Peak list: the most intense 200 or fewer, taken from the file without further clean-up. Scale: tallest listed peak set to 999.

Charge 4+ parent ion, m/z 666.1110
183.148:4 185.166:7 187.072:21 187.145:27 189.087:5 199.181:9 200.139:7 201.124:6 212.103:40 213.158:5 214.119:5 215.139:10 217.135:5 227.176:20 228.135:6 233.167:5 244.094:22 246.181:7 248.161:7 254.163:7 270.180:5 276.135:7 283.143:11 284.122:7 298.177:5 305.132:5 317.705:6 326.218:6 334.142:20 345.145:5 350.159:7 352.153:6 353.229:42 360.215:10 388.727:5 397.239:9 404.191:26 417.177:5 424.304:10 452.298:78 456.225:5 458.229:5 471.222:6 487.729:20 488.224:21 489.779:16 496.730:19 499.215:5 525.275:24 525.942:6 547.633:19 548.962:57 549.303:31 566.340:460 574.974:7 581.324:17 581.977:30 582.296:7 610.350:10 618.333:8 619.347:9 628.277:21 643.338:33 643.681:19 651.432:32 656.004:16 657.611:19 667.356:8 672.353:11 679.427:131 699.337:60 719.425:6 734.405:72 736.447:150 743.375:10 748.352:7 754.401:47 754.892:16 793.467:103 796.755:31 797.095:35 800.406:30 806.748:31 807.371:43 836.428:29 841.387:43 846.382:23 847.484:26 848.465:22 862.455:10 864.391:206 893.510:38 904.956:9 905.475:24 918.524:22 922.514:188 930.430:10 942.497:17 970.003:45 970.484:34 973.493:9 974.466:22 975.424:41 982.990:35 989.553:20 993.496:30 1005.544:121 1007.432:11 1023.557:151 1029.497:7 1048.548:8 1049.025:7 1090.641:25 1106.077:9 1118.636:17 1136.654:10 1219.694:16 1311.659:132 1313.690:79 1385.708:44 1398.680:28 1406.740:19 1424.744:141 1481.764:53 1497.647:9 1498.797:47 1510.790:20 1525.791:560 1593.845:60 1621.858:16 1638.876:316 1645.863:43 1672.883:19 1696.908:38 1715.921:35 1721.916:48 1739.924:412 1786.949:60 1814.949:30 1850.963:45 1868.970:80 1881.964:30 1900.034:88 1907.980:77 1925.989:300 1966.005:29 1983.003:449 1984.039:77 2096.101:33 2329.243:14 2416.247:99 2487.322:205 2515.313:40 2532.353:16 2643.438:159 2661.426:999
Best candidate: no peptide assigned

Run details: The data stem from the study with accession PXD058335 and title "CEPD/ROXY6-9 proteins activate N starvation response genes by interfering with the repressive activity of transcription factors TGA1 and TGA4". Origin (species): Arabidopsis thaliana. Conditions of this sample: strain: Col-0; material: root; treatment: biotin 150 µM, 1 h; extract: streptavidin pull-down of biotinylated proteins. Protease for the digest: trypsin. Instrument used: Q Exactive HF. These are deconvoluted peaks, so an ion of higher charge, the precursor included, can appear at its 1+ m/z.